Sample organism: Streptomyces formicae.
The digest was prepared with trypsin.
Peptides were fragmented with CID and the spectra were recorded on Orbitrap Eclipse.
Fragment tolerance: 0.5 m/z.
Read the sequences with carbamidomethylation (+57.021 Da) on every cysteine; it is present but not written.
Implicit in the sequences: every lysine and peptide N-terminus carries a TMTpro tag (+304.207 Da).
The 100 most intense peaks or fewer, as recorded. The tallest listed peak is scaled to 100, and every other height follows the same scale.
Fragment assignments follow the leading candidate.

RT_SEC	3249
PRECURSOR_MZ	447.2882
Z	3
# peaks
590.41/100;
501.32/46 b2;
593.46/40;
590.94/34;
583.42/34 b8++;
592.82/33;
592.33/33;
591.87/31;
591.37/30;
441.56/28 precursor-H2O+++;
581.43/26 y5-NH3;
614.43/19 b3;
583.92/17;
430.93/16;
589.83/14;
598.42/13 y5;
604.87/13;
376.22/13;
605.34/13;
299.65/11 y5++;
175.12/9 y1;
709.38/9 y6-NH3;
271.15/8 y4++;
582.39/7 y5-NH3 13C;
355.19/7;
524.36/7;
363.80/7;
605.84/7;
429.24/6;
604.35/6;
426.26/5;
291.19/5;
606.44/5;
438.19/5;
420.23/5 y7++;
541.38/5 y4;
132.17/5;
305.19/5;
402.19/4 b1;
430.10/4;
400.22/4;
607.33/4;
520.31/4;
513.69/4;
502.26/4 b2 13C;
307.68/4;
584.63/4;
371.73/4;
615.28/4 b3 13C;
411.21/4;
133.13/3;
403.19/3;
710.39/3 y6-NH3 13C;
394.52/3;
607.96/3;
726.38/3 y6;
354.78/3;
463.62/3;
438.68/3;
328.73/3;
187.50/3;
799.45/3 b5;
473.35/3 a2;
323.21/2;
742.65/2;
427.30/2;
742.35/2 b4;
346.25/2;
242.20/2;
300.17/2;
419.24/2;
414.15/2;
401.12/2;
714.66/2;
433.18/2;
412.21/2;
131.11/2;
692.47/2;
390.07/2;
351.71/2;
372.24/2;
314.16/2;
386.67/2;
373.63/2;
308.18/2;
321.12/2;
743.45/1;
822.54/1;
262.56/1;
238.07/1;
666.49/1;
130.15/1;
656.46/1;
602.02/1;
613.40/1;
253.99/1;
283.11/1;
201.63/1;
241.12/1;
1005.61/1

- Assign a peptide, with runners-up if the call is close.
    PVLQGPLRR (confident)

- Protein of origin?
  Cupin type-2 domain-containing protein (KY5_0703, A0A291Q1W4), residues 161 to 169.

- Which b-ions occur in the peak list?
  b1, b2, b3, b4, b5 and b8.

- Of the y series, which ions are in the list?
  y1, y4, y5, y6 and y7.

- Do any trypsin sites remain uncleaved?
  Yes: after R8 (1 in all).